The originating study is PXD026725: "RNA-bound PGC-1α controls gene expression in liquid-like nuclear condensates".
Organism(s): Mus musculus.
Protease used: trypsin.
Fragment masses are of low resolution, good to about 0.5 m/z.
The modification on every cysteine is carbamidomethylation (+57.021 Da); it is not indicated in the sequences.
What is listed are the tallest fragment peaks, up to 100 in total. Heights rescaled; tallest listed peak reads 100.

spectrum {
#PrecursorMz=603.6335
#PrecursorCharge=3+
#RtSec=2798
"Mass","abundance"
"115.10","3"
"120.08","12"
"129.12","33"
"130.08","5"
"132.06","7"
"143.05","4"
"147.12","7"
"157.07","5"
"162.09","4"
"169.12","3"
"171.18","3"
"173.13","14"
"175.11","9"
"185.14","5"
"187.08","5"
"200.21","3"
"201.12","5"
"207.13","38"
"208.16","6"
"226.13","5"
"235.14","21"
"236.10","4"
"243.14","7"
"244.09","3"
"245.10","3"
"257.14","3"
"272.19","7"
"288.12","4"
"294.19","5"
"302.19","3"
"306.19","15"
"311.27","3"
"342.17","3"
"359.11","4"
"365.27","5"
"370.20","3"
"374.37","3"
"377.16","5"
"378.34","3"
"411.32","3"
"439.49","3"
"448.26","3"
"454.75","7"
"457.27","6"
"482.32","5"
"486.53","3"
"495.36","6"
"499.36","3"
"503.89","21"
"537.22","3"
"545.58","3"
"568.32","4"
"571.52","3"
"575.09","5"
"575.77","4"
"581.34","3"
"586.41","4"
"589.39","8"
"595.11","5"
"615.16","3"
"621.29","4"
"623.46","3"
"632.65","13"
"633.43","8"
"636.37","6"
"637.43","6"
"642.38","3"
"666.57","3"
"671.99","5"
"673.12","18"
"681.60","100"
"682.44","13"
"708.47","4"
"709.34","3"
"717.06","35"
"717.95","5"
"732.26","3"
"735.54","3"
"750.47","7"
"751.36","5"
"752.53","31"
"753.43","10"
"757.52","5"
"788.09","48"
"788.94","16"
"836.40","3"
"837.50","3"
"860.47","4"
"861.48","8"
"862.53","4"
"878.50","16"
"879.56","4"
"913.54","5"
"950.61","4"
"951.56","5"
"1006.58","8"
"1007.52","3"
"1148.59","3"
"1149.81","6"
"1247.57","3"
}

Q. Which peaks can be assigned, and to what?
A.
mz,ion
120.08,imm. F
175.11,y1
207.13,a2
235.14,b2
272.19,y2
288.12,b3-H2O
306.19,b3
377.16,b4
411.32,y3-NH3
448.26,b5
482.32,y4-NH3
499.36,y4
589.39,y10^2+
632.65,y11^2+
681.60,y12^2+
717.06,y13^2+
752.53,y14^2+
788.09,y15^2+
861.48,y16^2+

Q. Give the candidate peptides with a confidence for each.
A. {"SFAAAPSSCGFQVARPR": "near certain"}